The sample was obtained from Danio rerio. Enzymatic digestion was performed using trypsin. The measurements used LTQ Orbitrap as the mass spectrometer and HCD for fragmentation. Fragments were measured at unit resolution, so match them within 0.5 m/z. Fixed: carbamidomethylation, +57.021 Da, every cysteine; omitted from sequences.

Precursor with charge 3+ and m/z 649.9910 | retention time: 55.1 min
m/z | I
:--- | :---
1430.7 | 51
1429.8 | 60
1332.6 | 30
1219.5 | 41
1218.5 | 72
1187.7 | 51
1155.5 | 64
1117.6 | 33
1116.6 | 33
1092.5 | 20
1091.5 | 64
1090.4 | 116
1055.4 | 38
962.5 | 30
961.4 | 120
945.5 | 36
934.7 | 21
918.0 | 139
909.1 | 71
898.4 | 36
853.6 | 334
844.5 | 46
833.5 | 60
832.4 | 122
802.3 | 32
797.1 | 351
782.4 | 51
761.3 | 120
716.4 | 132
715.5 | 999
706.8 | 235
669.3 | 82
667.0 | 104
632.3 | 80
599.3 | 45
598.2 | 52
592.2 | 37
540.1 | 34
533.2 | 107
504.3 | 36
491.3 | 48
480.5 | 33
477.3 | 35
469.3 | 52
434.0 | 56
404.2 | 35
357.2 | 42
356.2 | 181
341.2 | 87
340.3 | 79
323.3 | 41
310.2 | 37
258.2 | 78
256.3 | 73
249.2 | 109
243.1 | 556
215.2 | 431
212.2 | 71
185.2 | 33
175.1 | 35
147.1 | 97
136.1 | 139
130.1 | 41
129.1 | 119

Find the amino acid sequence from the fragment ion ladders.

The precursor is at m/z 649.9910, its charge is 3+, and its neutral mass is 1946.951 Da.

Starting from water plus a proton (19.018), the y series reads from the C-terminus:
y1 147.1: +128.1 = K/Q
y3 404.2: +257.1 = a mass that would fit A + W, or C(+57.02) + P, or E + K/Q, or R + T
y4 533.2: +129.0 = E
y6 761.3: +228.1 = a mass that would fit D + L/I, or E + V, or M + P, or N + N
y7 832.4: +71.1 = A
y8 961.4: +129.0 = E
y9 1090.4: +129.0 = E
y10 1218.5: +128.1 = K/Q
y11 1332.6: +114.1 = N
y12 1429.8: +97.2 = P
The gap from the last y ion to the whole peptide (MH+) is 518.2, which corresponds to residues left unassigned

The b ladder begins at 1.007 (a proton) and is read from the N-terminus:
b2 243.1: +242.1 = a mass that would fit E + L/I, or K/Q + N
b3 356.2: +113.1 = L/I
b(n) 1116.6: +760.4 = residues left unassigned
b(n) 1187.7: +71.1 = A

Across the two ladders, b 356.2 to the complement of y 1429.8: 163.0 = Y

That gives (242.1 Da)LYPN(K/Q)EEA(228.1 Da)E(257.1 Da)(K/Q); these steps do not settle the rest. L stands for leucine or isoleucine, which have the same mass.

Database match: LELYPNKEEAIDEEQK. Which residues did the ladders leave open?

242.1 Da is LE, whose residues add up to 242.127.
228.1 Da is ID, whose residues add up to 228.111.
257.1 Da is EQ, whose residues add up to 257.101.
Calculated mass 1946.947 Da; observed 1946.951 Da.

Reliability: near certain, 99%
Annotation: y12++ 715.5, b2+ 243.1, a2+ 215.2, y13++ 797.1, y14++ 853.6, y12-NH3++ or y12-H2O++ 706.8, b3+ 356.2, immonium Y 136.1, y15++ 918.0, y7+ 832.4, y6+ 761.3, y8+ 961.4, y1-H2O+ or y2-H2O++ 129.1, y9+ 1090.4, y4+ 533.2, y11++ 667.0, y1+ 147.1, y2-NH3+ 258.2, y10+ 1218.5, y9+ isotope 1091.5, y12+ 1429.8, y7+ isotope 833.5, b5-H2O+ 598.2, y12+ isotope 1430.7, b10+ 1187.7, y14-H2O++ 844.5, b3+ isotope 357.2, y10+ isotope 1219.5, y3+ 404.2, b9+ 1116.6, y11+ 1332.6, y8+ isotope 962.5